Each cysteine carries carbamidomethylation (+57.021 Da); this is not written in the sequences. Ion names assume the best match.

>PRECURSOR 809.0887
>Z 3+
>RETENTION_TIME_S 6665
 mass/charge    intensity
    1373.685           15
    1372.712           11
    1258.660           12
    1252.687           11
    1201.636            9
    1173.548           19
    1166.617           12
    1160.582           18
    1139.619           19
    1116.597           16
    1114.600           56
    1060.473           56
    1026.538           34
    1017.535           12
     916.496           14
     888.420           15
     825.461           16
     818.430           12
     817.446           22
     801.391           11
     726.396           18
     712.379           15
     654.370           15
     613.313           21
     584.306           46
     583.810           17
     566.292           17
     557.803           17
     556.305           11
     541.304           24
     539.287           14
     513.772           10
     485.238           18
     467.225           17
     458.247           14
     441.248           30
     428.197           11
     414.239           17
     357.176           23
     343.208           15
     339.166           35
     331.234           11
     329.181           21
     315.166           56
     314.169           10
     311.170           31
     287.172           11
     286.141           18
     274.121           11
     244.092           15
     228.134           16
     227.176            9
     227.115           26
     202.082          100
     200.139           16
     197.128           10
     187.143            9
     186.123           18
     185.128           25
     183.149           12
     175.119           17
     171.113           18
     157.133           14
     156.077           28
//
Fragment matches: y3 (331.234) | y7 (817.446) | y8 (916.496) | y9 (1017.535) | y10 (1114.600) | y10^2 (557.803) | y11 (1201.636) | y12 (1258.660) | y13 (1372.712) | b3 (244.092) | b4 (357.176) | b5 (485.238) | b6 (584.306) | y20-17^2 (1026.538) | y23-18^2 (1139.619) | b4-18 (339.166) | b5-18 (467.225) | b6-18 (566.292) | a4 (329.181) | a6 (556.305) | internal GGI (228.134) | internal SPT (286.141) | internal LEA (314.169)
Proposed peptide: EGGIQVPSATINGSPTVDELEALK
Reliability: 99%
Mods: none; Explained intensity: 36%; Cleavages seen: 12 of 23; Source protein: Cysteine--tRNA ligase (cysS, Q5LRJ6); Location: 442-465

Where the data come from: The study covers Alteromonas macleodii and Ruegeria pomeroyi DSS-3. The sample: strain: DSS-3; material: cells; medium: acetate. Digestion enzyme: trypsin. The measurements were made on Orbitrap Fusion.